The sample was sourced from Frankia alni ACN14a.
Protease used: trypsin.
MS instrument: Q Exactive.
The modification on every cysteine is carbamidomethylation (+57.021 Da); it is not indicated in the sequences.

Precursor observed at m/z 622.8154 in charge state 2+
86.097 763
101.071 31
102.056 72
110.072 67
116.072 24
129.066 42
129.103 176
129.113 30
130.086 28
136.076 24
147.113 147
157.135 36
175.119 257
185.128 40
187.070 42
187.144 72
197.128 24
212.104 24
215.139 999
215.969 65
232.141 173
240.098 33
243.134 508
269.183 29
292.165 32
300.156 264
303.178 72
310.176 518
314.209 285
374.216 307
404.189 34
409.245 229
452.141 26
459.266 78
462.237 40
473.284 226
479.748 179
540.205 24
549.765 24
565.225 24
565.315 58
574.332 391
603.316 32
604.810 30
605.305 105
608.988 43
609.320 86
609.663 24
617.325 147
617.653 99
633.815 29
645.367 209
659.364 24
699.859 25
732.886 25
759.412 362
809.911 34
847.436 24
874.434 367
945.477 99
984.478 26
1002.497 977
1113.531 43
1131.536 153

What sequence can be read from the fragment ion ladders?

With a charge of 2+, the precursor at m/z 622.8154 amounts to 1243.616 Da as a neutral molecule.

From the C-terminus, the y series, with water plus one proton (19.018) as its origin:
y1 175.119: +156.101 = R
y2 303.178: +128.059 = Q
y3 374.216: +71.038 = A
y4 473.284: +99.068 = V
y5 574.332: +101.048 = T
y6 645.367: +71.035 = A
y7 759.412: +114.045 = N
y8 874.434: +115.022 = D
y9 945.477: +71.043 = A
y10 1002.497: +57.020 = G
y11 1131.536: +129.039 = E
From the last y ion up to MH+: 113.09 = L/I

b series, reading in from the N-terminus, initial value a proton (1.007):
b2 243.134: +242.127 = a gap that may be E + L/I, or K + N (this step gives no order)
b3 300.156: +57.022 = G

We match the spectrum to IEGADNATVAQR, calculated mass 1243.616 Da. The ladders do not distinguish L from I.

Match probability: 0.99
Fragment ions: Imm-L/I at 86.097, Imm-Q at 101.071, Imm-E at 102.056, internal GA at 129.066, Imm-R at 129.113, y1+ at 175.119, internal EG at 187.070, a2+ at 215.139, b2+ at 243.134, b3+ at 300.156, y2+ at 303.178, y3+ at 374.216, y4+ at 473.284, y5+ at 574.332, y6+ at 645.367, y7+ at 759.412, y8+ at 874.434, y9+ at 945.477, y10-H2O+ at 984.478, y10+ at 1002.497, y11-H2O+ at 1113.531, y11+ at 1131.536